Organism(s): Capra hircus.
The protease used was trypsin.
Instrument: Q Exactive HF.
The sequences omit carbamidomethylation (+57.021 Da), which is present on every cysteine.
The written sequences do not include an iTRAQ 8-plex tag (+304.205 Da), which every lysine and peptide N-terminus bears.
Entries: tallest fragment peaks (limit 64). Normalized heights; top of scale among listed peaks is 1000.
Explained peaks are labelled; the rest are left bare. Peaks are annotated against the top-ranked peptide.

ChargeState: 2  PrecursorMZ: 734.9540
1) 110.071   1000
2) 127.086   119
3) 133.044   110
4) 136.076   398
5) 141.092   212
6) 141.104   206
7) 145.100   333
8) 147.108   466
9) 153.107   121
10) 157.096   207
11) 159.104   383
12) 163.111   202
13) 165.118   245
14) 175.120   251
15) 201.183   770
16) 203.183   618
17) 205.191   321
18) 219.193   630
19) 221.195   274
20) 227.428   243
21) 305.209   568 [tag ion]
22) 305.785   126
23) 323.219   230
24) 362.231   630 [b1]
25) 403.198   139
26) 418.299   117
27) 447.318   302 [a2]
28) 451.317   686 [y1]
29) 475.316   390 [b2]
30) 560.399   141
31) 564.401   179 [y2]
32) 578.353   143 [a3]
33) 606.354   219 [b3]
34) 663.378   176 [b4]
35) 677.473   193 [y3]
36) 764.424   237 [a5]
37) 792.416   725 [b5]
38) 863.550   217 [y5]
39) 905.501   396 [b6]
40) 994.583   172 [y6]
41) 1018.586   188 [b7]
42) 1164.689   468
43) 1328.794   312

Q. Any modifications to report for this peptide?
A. The answer is no.

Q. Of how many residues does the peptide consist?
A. The peptide is 8 residues long.

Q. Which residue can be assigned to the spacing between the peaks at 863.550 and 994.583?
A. For a gap of 131.033, the match is methionine (M), with residue mass 131.040.

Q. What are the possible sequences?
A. GLMGEIIK
Probability: 99%

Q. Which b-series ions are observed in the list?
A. b1, b2, b3, b4, b5, b6 and b7.

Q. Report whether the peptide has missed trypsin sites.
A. No missed cleavages.